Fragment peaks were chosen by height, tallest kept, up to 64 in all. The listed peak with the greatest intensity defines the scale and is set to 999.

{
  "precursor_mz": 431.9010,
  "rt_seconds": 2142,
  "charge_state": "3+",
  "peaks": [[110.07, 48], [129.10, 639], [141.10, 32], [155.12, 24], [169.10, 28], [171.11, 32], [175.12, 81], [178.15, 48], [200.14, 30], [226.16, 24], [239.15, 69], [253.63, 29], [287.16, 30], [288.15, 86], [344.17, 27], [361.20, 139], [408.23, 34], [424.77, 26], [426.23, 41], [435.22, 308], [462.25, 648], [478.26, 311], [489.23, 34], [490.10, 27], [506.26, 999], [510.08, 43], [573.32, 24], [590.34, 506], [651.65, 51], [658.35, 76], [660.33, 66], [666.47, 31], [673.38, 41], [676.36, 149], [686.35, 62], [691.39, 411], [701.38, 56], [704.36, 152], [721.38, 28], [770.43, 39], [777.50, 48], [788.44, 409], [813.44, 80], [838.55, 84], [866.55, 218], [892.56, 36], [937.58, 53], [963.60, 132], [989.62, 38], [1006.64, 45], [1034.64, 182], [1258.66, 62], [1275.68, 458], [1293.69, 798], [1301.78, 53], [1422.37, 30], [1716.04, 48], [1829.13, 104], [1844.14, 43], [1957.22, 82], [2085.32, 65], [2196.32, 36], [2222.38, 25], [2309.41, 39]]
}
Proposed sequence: RMFAPTKTWR, probability 0.99
Precursor mass error: -0.0 ppm | Share of listed intensity explained: 61% | Bond coverage: 8 of 9 | Protein match: Large ribosomal subunit protein uL4 (RPL4, P36578) | Protein positions: 100-109 | Order taken from the database: R1-M2
Marked peaks: b4 (506.26); p (1293.69); y3 (462.25); y4 (590.34); y5 (691.39); y6 (788.44); a4 (478.26); b3 (435.22); b6 (704.36); a6 (676.36); y2 (361.20); b2 (288.15); y1 (175.12); b6-H2O (686.35); y5-H2O (673.38); y6-H2O (770.43); b4-NH3 (489.23); int AP-CO (141.10); y4-NH3 2+ (287.16); b4 2+ (253.63); int AP (169.10); y2-NH3 (344.17); y4-NH3 (573.32)

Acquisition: Sample species: Homo sapiens. Sample conditions: strain: ECN90 beta-cell line; material: pancreatic beta cells; treatment: interferon-alpha; fraction: even HPLC fractions pool. No protease was added before measurement. Measurements were performed with Q Exactive HF as the instrument.